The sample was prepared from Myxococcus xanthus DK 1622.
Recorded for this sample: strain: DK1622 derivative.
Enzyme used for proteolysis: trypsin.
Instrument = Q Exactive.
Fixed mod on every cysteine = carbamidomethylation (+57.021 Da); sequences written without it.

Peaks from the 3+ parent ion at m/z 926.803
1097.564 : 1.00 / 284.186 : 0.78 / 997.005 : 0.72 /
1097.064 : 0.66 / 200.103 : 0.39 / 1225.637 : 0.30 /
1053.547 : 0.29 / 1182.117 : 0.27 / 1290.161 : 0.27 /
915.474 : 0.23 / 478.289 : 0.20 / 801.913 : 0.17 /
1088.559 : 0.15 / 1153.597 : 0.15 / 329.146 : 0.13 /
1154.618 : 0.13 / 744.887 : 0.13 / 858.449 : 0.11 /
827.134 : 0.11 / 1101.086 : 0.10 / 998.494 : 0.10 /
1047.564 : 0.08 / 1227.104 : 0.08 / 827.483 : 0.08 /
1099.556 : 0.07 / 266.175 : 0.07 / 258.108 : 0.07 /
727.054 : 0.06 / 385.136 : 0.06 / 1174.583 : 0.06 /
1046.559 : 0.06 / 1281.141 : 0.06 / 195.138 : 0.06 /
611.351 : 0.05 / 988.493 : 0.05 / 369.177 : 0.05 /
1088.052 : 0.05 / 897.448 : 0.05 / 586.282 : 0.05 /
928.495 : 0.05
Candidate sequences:
  AQESGLSIYNINPTVAYQVHDRFR (confident, 99%)
PTMs: none | Calculated mass: 2777.3885 Da | Share of listed intensity explained: 73% | Bond coverage: 12 of 23 | Source protein: Outer membrane protein P1 (MXAN_7040, Q1CWS0) | Protein's organism: Myxococcus xanthus | Observed mass: 2777.387 Da | Residues the ladder does not order: A1-Q2, P13-D21, R22-R24
Annotation:
  478.29 y3+
  744.89 y12++
  801.91 y13++
  858.45 y14++
  915.47 y15++
  997.01 y16++
  1053.55 y17++
  1097.06 y18++
  1153.60 y19++
  1182.12 y20++
  1225.64 y21++
  1290.16 y22++
  200.10 b2+
  329.15 b3+
  586.28 b6+
  1174.58 y9-NH3+
  988.49 y16-NH3++
  1088.05 y18-H2O++
  1088.56 y18-NH3++
  1281.14 y22-H2O++
  258.11 internal-QE
  1097.56 y18++ 13C